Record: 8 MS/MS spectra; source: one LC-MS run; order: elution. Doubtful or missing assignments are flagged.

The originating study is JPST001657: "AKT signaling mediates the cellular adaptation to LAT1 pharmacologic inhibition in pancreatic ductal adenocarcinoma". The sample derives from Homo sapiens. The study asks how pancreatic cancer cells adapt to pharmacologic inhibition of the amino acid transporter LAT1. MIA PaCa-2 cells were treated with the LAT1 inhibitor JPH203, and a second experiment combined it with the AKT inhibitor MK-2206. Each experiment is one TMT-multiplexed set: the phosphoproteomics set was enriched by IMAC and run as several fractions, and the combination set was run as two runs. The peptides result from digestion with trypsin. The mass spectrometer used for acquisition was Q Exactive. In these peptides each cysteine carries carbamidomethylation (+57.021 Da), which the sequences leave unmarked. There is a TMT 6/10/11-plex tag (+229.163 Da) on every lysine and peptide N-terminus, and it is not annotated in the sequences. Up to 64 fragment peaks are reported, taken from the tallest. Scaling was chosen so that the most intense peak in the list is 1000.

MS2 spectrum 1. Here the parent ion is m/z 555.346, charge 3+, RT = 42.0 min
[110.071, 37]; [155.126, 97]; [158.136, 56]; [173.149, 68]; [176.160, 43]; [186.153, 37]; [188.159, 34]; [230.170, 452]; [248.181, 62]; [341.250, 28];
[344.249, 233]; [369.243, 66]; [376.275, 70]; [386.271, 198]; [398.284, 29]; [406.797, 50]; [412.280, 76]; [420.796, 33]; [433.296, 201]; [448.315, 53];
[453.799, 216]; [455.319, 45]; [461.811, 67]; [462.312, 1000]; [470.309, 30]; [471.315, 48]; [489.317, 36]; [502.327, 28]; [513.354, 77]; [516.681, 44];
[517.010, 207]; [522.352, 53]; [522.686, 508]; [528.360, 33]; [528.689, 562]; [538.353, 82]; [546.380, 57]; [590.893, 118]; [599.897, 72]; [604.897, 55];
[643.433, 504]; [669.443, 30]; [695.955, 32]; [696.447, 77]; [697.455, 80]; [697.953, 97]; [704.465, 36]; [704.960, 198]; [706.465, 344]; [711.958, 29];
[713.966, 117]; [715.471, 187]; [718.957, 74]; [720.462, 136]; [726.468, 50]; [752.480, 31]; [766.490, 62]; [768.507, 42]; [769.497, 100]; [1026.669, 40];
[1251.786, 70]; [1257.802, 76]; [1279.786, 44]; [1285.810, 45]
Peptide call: RPKT[Phospho]PLGK
Est. probability: 99%
Intensity explained: 42%
Ions assigned: 230.170 -> intact tag, 376.275 -> y1, 386.271 -> b1, 412.280 -> b3-NH3 2+, 420.796 -> b3 2+, 433.296 -> y2, 462.312 -> b4-H3PO4 2+, 522.686 -> precursor-H3PO4 3+, 546.380 -> y3, 590.893 -> y7-H3PO4 2+, 643.433 -> y4, 726.468 -> y5-H3PO4

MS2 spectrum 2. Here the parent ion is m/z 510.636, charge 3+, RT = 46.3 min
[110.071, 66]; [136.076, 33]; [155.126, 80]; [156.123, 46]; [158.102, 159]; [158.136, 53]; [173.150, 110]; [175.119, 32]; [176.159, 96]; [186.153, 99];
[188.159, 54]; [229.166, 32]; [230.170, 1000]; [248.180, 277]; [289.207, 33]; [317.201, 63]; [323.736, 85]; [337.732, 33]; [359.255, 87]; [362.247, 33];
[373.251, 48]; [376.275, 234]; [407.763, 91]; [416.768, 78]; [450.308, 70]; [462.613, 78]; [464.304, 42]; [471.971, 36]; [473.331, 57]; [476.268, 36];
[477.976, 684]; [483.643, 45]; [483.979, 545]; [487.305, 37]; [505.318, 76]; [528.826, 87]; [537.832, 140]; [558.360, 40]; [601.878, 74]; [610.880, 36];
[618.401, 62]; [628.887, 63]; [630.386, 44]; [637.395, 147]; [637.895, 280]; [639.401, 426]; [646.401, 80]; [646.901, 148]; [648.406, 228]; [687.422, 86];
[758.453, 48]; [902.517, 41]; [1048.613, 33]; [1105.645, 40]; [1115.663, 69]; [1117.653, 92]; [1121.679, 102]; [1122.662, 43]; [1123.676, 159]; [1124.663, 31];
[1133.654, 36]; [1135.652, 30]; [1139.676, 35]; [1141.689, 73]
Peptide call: SKAS[Phospho]LEK
Est. probability: 99%
Intensity explained: 36%
Ions assigned: 230.170 -> intact tag, 289.207 -> a1, 317.201 -> b1, 337.732 -> b2 2+, 373.251 -> b3 2+, 376.275 -> y1, 407.763 -> b4-H3PO4 2+, 464.304 -> b5-H3PO4 2+, 477.976 -> precursor-H3PO4 3+, 487.305 -> y2-H2O, 505.318 -> y2, 528.826 -> b6-H3PO4 2+, 558.360 -> y6-H3PO4 2+, 618.401 -> y3, 687.422 -> y4-H3PO4, 758.453 -> y5-H3PO4

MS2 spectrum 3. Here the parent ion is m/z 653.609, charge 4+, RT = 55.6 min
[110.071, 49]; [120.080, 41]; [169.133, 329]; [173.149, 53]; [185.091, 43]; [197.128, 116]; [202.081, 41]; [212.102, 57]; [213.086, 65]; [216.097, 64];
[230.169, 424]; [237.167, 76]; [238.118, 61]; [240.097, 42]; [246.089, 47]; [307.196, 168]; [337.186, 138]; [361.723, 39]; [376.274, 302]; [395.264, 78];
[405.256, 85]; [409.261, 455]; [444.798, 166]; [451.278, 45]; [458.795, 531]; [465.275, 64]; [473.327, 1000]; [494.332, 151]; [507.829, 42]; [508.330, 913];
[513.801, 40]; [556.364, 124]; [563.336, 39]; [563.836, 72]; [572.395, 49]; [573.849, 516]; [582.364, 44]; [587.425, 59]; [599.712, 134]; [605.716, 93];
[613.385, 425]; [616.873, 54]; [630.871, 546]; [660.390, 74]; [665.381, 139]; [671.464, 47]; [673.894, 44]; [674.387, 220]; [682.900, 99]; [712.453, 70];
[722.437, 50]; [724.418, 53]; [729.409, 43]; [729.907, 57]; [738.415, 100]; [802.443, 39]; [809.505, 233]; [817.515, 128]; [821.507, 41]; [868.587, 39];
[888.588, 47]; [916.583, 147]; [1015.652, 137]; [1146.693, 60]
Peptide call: KTEVVMNSQQTPVGT[Phospho]PK
Est. probability: 99%
Intensity explained: 78%
Ions assigned: 169.133 -> internal-PV-CO, 197.128 -> internal-PV, 202.081 -> internal-NS, 216.097 -> internal-SQ, 230.169 -> intact tag, 237.167 -> y2 2+, 246.089 -> internal-MN, 307.196 -> y4-H3PO4 2+, 376.274 -> y1, 405.256 -> y6-H3PO4 2+, 409.261 -> b3 2+, 458.795 -> b4 2+, 473.327 -> y2, 508.330 -> b5 2+, 556.364 -> y3-H3PO4, 573.849 -> b6 2+, 587.425 -> b1, 613.385 -> y4-H3PO4, 630.871 -> b7 2+, 665.381 -> b8-H2O 2+, 674.387 -> b8 2+, 712.453 -> y5-H3PO4, 729.409 -> b9-H2O 2+, 729.907 -> b9-NH3 2+, 738.415 -> b9 2+, 802.443 -> b10 2+, 809.505 -> y6-H3PO4, 817.515 -> b3, 888.588 -> a4, 916.583 -> b4, 1015.652 -> b5, 1146.693 -> b6

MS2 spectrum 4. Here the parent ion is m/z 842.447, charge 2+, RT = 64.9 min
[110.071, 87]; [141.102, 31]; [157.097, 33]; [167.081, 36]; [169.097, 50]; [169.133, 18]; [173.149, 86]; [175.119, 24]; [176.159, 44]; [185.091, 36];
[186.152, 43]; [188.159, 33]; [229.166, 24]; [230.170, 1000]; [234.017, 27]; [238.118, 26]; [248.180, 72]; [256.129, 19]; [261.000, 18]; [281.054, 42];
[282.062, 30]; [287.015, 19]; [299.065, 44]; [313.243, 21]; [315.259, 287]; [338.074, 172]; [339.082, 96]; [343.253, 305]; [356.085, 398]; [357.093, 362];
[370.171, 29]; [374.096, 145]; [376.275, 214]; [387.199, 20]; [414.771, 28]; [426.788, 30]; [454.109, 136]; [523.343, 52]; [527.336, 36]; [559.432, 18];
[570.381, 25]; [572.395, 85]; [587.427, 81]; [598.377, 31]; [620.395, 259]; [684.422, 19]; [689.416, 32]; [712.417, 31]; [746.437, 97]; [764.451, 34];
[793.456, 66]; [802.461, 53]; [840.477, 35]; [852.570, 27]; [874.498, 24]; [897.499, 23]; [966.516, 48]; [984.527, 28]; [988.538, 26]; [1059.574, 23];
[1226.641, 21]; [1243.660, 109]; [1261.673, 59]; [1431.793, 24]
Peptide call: LPSANQGS[Phospho]PFK
Est. probability: 99%
Intensity explained: 52%
Ions assigned: 230.170 -> intact tag, 238.118 -> internal-PSA-H2O, 256.129 -> internal-PSA, 315.259 -> a1, 343.253 -> b1, 370.171 -> internal-PSAN, 376.275 -> y1, 523.343 -> y2, 527.336 -> b3, 570.381 -> a4, 598.377 -> b4, 620.395 -> y3, 684.422 -> a5, 689.416 -> y4-H3PO4, 712.417 -> b5, 746.437 -> y5-H3PO4, 793.456 -> precursor-H3PO4 2+, 840.477 -> b6, 874.498 -> y6-H3PO4, 897.499 -> b7, 966.516 -> b8-H3PO4, 988.538 -> y7-H3PO4, 1059.574 -> y8-H3PO4, 1243.660 -> y10-H3PO4

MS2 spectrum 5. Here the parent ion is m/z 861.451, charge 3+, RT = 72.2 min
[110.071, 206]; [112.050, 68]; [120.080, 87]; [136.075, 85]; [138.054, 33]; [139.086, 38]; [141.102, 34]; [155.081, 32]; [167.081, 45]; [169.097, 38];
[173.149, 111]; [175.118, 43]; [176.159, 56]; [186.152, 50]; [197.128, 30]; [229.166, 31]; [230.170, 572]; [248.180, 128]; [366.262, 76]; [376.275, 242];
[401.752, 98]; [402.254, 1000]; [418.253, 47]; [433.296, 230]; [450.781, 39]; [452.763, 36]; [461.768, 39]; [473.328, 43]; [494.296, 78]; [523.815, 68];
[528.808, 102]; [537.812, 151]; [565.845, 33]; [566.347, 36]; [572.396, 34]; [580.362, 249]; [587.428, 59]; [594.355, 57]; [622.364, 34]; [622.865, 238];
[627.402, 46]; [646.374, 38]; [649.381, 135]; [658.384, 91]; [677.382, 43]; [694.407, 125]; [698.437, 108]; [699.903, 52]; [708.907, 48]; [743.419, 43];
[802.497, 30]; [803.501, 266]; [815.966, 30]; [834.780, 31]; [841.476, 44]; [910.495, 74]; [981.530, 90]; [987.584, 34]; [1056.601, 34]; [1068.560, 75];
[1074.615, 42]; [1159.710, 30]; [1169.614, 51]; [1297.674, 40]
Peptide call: KTDPSSLGATSAS[Phospho]FNFGK
Est. probability: 85%
Other candidates: KTDPSSLGATS[Phospho]ASFNFGK 15%
The doubt is over which residue is modified.
Intensity explained: 70%
Ions assigned (first sequence): 120.080 -> immonium F, 230.170 -> intact tag, 376.275 -> y1, 402.254 -> b3 2+, 433.296 -> y2, 450.781 -> b4 2+, 494.296 -> b5 2+, 528.808 -> b6-H2O 2+, 537.812 -> b6 2+, 580.362 -> y3, 587.428 -> b1, 594.355 -> b7 2+, 622.865 -> b8 2+, 649.381 -> b9-H2O 2+, 658.384 -> b9 2+, 677.382 -> y4-NH3, 694.407 -> y4, 699.903 -> b10-H2O 2+, 708.907 -> b10 2+, 743.419 -> b11-H2O 2+, 803.501 -> b3, 841.476 -> y5, 910.495 -> y6-H3PO4, 981.530 -> y7-H3PO4, 987.584 -> b5, 1056.601 -> b6-H2O, 1068.560 -> y8-H3PO4, 1074.615 -> b6, 1169.614 -> y9-H3PO4, 1297.674 -> y11-H3PO4

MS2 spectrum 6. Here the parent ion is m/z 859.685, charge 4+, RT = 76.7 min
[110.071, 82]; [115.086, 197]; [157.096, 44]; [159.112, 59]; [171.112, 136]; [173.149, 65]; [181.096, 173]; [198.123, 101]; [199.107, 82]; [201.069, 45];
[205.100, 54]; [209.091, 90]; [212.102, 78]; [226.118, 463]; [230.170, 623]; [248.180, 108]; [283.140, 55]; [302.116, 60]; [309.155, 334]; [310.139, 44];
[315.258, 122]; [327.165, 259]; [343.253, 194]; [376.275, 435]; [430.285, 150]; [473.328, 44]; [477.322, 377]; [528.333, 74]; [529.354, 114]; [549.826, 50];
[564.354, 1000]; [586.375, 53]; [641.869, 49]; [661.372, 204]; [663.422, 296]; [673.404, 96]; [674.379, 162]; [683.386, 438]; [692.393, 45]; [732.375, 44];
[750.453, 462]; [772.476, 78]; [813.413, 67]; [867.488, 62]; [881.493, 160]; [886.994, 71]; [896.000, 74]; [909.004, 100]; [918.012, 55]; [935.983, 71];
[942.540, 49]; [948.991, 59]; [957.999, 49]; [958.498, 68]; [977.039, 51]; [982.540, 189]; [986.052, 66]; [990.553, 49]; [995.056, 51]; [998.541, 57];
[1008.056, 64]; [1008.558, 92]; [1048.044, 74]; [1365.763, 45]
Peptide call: LSVGSVTS[Phospho]RPSTPTLGT[Phospho]PTPQTMSVSTK
Est. probability: 20%
Other candidates: LSVGSVT[Phospho]SRPSTPTLGT[Phospho]PTPQTMSVSTK 15%; LSVGSVTS[Phospho]RPST[Phospho]PTLGTPTPQTMSVSTK 15%; LSVGSVTS[Phospho]RPSTPTLGTPT[Phospho]PQTMSVSTK 15%; none of these 35%
The doubt is over which residue is modified.
Ions assigned (first sequence): 157.096 -> internal-VG, 171.112 -> internal-LG, 181.096 -> internal-TP-H2O, 198.123 -> internal-PQ-CO, 199.107 -> internal-TP, 226.118 -> internal-PQ, 230.170 -> intact tag, 309.155 -> internal-TPQ-H2O, 315.258 -> a1, 327.165 -> internal-TPQ, 343.253 -> b1, 376.275 -> y1, 430.285 -> b2, 477.322 -> y2, 529.354 -> b3, 549.826 -> b9-H3PO4 2+, 564.354 -> y3, 586.375 -> b4, 641.869 -> b11-H3PO4 2+, 663.422 -> y4, 673.404 -> b5, 692.393 -> b12-H3PO4 2+, 732.375 -> b12-H2O 2+, 750.453 -> y5, 772.476 -> b6, 881.493 -> y6, 942.540 -> b8-H3PO4, 982.540 -> y7

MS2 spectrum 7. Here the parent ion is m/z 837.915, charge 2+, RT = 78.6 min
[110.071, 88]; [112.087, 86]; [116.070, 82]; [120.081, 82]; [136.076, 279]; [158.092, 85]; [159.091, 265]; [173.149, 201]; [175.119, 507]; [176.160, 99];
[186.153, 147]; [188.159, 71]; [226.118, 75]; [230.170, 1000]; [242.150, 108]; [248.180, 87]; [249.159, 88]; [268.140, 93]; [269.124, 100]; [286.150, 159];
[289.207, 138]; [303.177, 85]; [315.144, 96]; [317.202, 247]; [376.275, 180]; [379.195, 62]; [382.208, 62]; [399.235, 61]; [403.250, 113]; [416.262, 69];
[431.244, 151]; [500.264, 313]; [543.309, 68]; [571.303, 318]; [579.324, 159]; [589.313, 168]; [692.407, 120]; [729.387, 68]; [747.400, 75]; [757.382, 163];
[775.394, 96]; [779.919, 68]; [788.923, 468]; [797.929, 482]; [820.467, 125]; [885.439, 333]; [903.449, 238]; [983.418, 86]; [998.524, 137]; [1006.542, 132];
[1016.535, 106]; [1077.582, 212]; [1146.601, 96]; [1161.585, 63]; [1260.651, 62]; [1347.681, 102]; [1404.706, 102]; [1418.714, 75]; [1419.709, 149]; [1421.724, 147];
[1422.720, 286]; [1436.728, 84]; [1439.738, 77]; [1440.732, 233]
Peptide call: SNS[Phospho]AWQIYLQR
Est. probability: 99%
Intensity explained: 60%
Ions assigned: 112.087 -> immonium R-NH3, 136.076 -> immonium Y, 158.092 -> y1-NH3, 159.091 -> immonium W, 175.119 -> y1, 230.170 -> intact tag, 242.150 -> internal-QI, 286.150 -> y2-NH3, 289.207 -> a1, 303.177 -> y2, 315.144 -> internal-WQ, 317.202 -> b1, 399.235 -> y3-NH3, 403.250 -> a2, 416.262 -> y3, 431.244 -> b2, 500.264 -> b3-H3PO4, 571.303 -> b4-H3PO4, 579.324 -> y4, 692.407 -> y5, 757.382 -> b5-H3PO4, 788.923 -> precursor-H3PO4 2+, 820.467 -> y6, 885.439 -> b6-H3PO4, 983.418 -> b6, 998.524 -> b7-H3PO4, 1006.542 -> y7, 1077.582 -> y8, 1146.601 -> y9-H3PO4, 1161.585 -> b8-H3PO4, 1260.651 -> y10-H3PO4

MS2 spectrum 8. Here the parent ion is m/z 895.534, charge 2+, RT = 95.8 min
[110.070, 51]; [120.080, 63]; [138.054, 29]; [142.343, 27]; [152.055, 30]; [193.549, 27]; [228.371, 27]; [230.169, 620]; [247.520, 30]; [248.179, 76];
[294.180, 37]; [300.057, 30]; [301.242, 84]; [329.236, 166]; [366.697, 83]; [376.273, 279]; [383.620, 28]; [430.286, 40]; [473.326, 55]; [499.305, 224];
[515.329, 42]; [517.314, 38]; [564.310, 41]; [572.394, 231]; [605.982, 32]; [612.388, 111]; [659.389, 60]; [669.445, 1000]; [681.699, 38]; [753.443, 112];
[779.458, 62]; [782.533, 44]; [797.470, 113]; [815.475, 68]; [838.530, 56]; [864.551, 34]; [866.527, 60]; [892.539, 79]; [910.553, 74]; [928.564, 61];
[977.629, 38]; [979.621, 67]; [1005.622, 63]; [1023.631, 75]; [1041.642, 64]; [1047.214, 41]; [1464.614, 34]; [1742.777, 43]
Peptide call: VTS[Phospho]LANLIPPVK
Est. probability: 98%
Intensity explained: 65%
Ions assigned: 230.169 -> intact tag, 294.180 -> internal-PPV, 301.242 -> a1, 329.236 -> b1, 376.273 -> y1, 430.286 -> b2, 499.305 -> b3-H3PO4, 572.394 -> y3, 612.388 -> b4-H3PO4, 669.445 -> y4, 782.533 -> y5, 797.470 -> b6-H3PO4, 910.553 -> b7-H3PO4, 1023.631 -> b8-H3PO4